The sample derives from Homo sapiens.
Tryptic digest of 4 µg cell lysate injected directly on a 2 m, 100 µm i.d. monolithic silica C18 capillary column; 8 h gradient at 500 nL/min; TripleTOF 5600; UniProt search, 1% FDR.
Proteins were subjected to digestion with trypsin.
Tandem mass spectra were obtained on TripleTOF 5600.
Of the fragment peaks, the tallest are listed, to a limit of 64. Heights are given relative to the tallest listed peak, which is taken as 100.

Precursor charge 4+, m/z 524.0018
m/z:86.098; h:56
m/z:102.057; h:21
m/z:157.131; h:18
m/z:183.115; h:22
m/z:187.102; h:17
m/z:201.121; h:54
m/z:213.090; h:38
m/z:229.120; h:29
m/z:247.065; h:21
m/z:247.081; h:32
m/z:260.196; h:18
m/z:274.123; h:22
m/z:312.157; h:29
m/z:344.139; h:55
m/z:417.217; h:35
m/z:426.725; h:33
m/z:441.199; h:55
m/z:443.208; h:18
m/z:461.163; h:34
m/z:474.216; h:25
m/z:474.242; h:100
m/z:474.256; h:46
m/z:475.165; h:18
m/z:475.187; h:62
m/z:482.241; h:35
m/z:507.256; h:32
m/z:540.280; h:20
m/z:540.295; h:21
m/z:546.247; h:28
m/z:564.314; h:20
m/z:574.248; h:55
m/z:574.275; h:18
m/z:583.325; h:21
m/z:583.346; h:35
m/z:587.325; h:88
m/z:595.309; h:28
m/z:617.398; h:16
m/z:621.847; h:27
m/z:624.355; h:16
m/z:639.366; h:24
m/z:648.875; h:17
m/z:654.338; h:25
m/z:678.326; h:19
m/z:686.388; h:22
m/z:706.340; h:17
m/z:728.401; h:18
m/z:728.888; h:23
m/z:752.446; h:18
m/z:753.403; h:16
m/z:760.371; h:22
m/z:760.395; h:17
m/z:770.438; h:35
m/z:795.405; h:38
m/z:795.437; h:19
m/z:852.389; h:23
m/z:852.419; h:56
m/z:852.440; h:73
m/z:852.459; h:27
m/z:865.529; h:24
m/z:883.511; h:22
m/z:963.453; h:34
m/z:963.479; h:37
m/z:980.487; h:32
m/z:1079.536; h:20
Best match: MDIDVPDVEVQGPDWHLK
Confidence: 0.99
Mods: none; Elemental formula: C93H141N23O30S; Monoisotopic mass: 2091.9935 Da; Precursor mass error: -7.4 ppm; Matched intensity: 30%; Bond coverage: 9 of 17
Ion assignments: [(86.10, "immonium L/I"), (260.20, "y2"), (426.73, "y7++"), (443.21, "internal-DIDV"), (475.19, "b4"), (482.24, "y8-NH3++"), (507.26, "y13+++"), (540.28, "y9++"), (574.25, "b5"), (583.33, "y4"), (654.34, "y11++"), (760.37, "y13++"), (795.41, "y6"), (852.44, "y7"), (963.48, "y8-NH3"), (980.49, "y8"), (1079.54, "y9")]